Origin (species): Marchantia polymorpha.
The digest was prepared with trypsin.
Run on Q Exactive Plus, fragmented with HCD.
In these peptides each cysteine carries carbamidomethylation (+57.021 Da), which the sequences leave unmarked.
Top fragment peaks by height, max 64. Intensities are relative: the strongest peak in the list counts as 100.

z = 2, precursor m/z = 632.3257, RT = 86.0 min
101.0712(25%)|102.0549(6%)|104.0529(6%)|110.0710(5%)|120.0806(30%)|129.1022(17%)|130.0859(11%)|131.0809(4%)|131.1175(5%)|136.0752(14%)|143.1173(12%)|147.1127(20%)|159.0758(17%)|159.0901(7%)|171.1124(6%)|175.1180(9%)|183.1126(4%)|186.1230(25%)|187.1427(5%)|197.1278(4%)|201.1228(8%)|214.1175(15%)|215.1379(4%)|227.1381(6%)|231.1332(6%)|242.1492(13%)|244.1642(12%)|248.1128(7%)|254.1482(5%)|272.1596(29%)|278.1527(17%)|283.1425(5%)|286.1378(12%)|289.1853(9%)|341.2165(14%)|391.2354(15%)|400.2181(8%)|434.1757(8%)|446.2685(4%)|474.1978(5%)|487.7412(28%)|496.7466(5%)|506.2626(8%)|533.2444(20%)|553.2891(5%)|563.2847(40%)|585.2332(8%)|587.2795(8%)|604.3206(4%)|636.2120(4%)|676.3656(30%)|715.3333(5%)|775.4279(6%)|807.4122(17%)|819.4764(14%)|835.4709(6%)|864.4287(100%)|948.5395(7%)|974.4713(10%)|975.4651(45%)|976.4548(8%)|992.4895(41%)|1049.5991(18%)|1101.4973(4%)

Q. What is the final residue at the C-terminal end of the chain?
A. Lysine, K.

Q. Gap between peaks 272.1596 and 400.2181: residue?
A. The gap equals 128.0585 and corresponds to glutamine (Q), which has a residue mass of 128.0586.

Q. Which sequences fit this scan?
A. TGIQGMLGDIMK - firm, 99%

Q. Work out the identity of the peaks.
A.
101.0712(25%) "imm. Q"|102.0549(6%) "?"|104.0529(6%) "imm. M"|110.0710(5%) "?"|120.0806(30%) "?"|129.1022(17%) "y1-H2O"|130.0859(11%) "y1-NH3"|131.0809(4%) "a2"|131.1175(5%) "?"|136.0752(14%) "?"|143.1173(12%) "int GI-CO"|147.1127(20%) "y1"|159.0758(17%) "b2"|159.0901(7%) "?"|171.1124(6%) "int GI"|175.1180(9%) "?"|183.1126(4%) "?"|186.1230(25%) "?"|187.1427(5%) "?"|197.1278(4%) "?"|201.1228(8%) "?"|214.1175(15%) "?"|215.1379(4%) "?"|227.1381(6%) "?"|231.1332(6%) "?"|242.1492(13%) "int IQ"|244.1642(12%) "a3"|248.1128(7%) "?"|254.1482(5%) "b3-H2O"|272.1596(29%) "b3"|278.1527(17%) "y2"|283.1425(5%) "?"|286.1378(12%) "int LGD"|289.1853(9%) "?"|341.2165(14%) "?"|391.2354(15%) "y3"|400.2181(8%) "b4"|434.1757(8%) "?"|446.2685(4%) "?"|474.1978(5%) "?"|487.7412(28%) "y9-H2O^2"|496.7466(5%) "y9^2"|506.2626(8%) "y4"|533.2444(20%) "?"|553.2891(5%) "y10^2"|563.2847(40%) "y5"|585.2332(8%) "?"|587.2795(8%) "?"|604.3206(4%) "?"|636.2120(4%) "?"|676.3656(30%) "y6"|715.3333(5%) "?"|775.4279(6%) "?"|807.4122(17%) "y7"|819.4764(14%) "?"|835.4709(6%) "?"|864.4287(100%) "y8"|948.5395(7%) "?"|974.4713(10%) "y9-H2O"|975.4651(45%) "y9-NH3"|976.4548(8%) "?"|992.4895(41%) "y9"|1049.5991(18%) "?"|1101.4973(4%) "?"

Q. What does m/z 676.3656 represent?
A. m/z: 676.3656 | Ion: y6 | Description: the last 6 residues (LGDIMK), charge 1+